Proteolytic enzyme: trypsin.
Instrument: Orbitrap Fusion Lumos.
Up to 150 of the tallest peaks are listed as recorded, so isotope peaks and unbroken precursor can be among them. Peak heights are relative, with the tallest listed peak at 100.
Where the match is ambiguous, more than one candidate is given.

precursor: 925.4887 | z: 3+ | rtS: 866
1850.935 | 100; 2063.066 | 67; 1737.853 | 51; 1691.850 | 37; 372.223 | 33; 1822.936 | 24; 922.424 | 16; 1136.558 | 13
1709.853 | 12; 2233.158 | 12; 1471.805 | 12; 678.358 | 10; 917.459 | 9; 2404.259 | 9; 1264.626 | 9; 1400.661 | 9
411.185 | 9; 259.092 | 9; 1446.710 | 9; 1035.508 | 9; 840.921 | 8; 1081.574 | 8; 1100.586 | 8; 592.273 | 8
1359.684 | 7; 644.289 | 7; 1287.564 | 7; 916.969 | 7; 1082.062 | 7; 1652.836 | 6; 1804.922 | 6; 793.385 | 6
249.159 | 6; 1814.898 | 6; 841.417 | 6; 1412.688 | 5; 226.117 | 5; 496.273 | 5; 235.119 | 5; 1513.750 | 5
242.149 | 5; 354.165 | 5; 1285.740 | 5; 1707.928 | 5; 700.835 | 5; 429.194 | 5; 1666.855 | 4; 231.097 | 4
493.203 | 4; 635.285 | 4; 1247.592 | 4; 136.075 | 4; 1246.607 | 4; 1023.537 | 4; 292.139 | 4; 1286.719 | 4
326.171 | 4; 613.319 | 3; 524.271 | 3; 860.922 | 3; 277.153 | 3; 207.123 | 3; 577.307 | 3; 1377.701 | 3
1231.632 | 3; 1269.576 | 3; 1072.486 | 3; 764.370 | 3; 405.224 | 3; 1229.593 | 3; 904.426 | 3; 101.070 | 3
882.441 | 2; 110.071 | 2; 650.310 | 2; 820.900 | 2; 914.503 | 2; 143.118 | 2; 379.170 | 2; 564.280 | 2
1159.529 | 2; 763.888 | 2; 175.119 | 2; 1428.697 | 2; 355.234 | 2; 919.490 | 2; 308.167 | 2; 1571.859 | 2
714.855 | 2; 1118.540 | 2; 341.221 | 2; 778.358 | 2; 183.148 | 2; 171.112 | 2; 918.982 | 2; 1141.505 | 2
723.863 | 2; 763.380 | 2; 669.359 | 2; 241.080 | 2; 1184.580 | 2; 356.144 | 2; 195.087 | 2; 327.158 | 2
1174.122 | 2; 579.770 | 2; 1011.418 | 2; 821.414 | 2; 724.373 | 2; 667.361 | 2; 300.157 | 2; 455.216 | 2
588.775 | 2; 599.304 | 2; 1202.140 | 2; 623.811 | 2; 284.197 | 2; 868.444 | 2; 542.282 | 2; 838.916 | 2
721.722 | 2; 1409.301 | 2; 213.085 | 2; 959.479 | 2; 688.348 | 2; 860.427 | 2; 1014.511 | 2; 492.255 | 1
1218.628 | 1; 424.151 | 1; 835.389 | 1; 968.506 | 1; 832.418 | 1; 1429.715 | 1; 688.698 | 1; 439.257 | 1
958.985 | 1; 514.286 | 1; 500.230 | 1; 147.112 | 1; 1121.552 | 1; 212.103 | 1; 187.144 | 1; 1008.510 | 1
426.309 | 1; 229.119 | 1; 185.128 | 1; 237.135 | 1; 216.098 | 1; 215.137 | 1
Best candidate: EELGLAVPEEHVWGLLRPVYDPQK
How sure: 0.90
Explained intensity: 29%
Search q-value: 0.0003
Neutral mass: 2773.444 Da
Identified fragments:
101.070: Q immonium
110.071: H immonium
136.075: Y immonium
147.112: y1
231.097: a2
235.119: y4-H2O 2+
241.080: b2-H2O
242.149: int. GLA
259.092: b2
284.197: int. LGL
300.157: int. ELG
326.171: int. VPE
354.165: b3-H2O
355.234: int. LGLA
356.144: int. PEE
372.223: y3
411.185: b4-H2O
429.194: b4
455.216: int. VPEE
493.203: int. PEEH
514.286: a5
524.271: b5-H2O
542.282: b5
592.273: int. PEEHV
613.319: b6
650.310: y5
821.414: b15-H2O 2+
918.982: y15 2+
919.490: y15 2+ isotope
1023.537: y17-NH3 2+
1081.574: y18 2+
1285.740: y11
1471.805: y12
1707.928: y14
2063.066: y17
2233.158: y19
Apparently also in the isolation window: YLAALHENC[+57.0215]SQLIQTIEDTGTIMR, charge 3, m/z 926.46; its peaks: y1 175.119, b2 277.153, y5 577.307, y6 678.358, y7 793.385, y8 922.424, y9 1035.508, b9 1072.486, y10 1136.558, y12 1377.701, b12 1400.661, b13 1513.750